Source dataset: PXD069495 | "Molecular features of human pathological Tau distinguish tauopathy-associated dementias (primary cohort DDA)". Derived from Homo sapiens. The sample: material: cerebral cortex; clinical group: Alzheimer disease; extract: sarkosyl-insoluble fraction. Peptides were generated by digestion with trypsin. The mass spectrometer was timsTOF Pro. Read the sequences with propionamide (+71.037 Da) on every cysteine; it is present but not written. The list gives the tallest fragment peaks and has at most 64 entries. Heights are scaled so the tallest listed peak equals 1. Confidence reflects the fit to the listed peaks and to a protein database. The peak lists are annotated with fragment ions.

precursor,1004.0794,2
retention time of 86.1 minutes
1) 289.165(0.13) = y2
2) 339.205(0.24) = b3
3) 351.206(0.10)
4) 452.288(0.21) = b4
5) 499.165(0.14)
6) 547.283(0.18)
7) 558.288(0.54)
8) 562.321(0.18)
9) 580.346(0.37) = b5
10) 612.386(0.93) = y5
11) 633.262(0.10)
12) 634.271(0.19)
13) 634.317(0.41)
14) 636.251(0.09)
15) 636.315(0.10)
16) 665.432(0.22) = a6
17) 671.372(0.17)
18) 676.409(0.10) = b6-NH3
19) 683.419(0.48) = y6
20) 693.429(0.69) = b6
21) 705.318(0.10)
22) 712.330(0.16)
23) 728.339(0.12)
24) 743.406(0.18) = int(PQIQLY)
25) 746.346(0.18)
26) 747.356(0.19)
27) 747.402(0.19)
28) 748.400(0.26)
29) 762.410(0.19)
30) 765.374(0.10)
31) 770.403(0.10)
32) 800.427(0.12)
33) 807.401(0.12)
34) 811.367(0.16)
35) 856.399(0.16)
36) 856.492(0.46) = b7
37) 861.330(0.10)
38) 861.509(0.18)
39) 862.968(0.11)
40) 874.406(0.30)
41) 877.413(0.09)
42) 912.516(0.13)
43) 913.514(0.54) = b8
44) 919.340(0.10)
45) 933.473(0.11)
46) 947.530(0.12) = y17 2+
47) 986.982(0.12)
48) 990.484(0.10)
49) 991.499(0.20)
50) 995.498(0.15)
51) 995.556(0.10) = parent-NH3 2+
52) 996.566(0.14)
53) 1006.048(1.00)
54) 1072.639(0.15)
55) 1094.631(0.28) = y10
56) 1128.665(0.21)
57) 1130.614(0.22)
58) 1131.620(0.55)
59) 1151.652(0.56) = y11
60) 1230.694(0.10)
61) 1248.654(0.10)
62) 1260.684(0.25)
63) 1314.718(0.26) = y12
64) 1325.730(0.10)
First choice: LPQIQLYGPTNVAPIINR
Est. probability: 99%
Monoisotopic mass: 2006.1313 Da
Error: +6.4 ppm
Share of listed intensity explained: 40%
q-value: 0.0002
Protein: Copine-6 (CPNE6, O95741)
Residues: 401-418
Species: Homo sapiens
Order not shown by the fragments: P2-Q3, P9-V12, P14-I16, N17-R18